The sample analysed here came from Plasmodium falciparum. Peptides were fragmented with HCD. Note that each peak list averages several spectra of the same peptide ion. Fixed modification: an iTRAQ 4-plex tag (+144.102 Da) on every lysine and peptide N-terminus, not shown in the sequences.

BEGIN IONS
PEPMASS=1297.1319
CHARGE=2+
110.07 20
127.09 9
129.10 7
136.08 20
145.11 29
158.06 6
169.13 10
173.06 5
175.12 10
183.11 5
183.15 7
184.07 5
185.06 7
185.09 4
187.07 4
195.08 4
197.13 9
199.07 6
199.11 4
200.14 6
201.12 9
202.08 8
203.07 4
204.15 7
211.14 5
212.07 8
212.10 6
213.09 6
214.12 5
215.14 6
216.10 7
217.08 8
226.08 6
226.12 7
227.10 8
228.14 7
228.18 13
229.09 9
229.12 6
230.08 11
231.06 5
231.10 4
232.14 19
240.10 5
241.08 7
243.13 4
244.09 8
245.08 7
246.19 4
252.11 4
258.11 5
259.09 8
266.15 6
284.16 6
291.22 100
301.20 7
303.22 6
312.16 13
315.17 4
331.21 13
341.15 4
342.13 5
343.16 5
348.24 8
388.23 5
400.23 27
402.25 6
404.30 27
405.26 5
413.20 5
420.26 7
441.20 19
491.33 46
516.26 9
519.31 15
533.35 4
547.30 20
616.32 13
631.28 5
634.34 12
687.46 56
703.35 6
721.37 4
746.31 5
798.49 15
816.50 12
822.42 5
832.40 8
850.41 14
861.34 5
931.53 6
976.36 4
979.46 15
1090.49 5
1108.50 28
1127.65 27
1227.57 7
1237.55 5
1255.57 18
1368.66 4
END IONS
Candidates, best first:
1) SVS[Phospho]FSSEEEFIPVDEPVSLK, 75%
2) SVSFS[Phospho]SEEEFIPVDEPVSLK, 15%
3) SVSFSS[Phospho]EEEFIPVDEPVSLK, 5%
Assigned peaks, taking the likeliest candidate: 291.22 y_1 | 404.30 y_2 | 491.33 y_3 | 687.46 y_5 | 816.50 y_6 | 931.53 y_7 | 1127.65 y_9 | 232.14 b_1 | 331.21 b_2 | 798.49 y_6-H2O | 400.23 b_3-H3PO4 | 547.30 b_4-H3PO4 | 634.34 b_5-H3PO4 | 721.37 b_6-H3PO4 | 850.41 b_7-H3PO4 | 979.46 b_8-H3PO4 | 1108.50 b_9-H3PO4 | 1255.57 b_10-H3PO4 | 1368.66 b_11-H3PO4 | 204.15 a_1 | 303.22 a_2 | 169.13 PV-CO internal | 183.11 SL-H2O internal | 183.15 IP-CO internal | 197.13 PV internal | 199.07 SE-H2O internal | 199.11 EP-CO internal | 201.12 SL internal | 211.14 IP internal | 217.08 SE internal | 227.10 EP internal | 231.10 EE-CO internal | 241.08 EE-H2O internal | 245.08 DE internal | 259.09 EE internal | 266.15 PVS-H2O internal | 284.16 PVS internal | 312.16 PVD internal | 342.13 DEP internal | 413.20 EPVS internal | 441.20 PVDE internal | 145.11 tag ion